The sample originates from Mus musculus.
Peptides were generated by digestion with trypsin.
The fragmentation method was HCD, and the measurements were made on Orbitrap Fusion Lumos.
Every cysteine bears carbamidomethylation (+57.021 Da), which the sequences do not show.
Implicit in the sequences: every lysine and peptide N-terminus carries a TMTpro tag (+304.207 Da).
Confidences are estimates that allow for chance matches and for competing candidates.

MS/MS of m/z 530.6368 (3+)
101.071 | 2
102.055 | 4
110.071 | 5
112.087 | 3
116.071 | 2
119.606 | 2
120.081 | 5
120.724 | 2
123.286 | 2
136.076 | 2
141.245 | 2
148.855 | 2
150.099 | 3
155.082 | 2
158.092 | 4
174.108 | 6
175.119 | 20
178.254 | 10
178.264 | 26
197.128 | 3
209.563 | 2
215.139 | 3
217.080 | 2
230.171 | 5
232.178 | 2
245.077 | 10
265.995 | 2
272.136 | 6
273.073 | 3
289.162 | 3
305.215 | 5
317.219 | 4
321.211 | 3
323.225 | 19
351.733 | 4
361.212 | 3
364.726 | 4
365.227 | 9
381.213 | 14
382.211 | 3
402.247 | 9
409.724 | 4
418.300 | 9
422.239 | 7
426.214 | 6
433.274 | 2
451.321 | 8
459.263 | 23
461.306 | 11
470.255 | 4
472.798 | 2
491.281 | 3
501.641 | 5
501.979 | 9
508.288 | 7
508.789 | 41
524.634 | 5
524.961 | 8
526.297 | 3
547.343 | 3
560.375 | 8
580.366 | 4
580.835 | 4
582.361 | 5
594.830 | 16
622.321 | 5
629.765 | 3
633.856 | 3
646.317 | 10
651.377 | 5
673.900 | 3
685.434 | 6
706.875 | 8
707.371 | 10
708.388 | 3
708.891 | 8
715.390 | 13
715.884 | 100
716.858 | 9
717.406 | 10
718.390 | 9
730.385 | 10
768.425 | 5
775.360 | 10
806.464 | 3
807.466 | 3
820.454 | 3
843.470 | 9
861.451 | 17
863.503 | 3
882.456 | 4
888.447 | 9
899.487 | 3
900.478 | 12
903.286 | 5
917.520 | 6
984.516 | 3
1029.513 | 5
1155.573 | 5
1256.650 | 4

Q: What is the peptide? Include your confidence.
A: {"LQRLEDELNR": "confident, 99%"}

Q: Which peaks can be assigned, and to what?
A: 101.071: Q immonium, 102.055: E immonium, 112.087: R-NH3 immonium, 158.092: y1-NH3, 175.119: y1, 272.136: y2-NH3, 289.162: y2, 305.215: cleaved tag, 351.733: b3^2, 402.247: y3, 418.300: b1, 472.798: b5^2, 524.634: precursor-H2O^3, 524.961: precursor-NH3^3, 594.830: b7^2, 646.317: y5, 651.377: b8^2, 685.434: b3-NH3, 708.388: b9^2, 775.360: y6, 888.447: y7, 1155.573: y9-NH3

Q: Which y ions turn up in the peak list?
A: y1, y2, y3, y5, y6 and y7.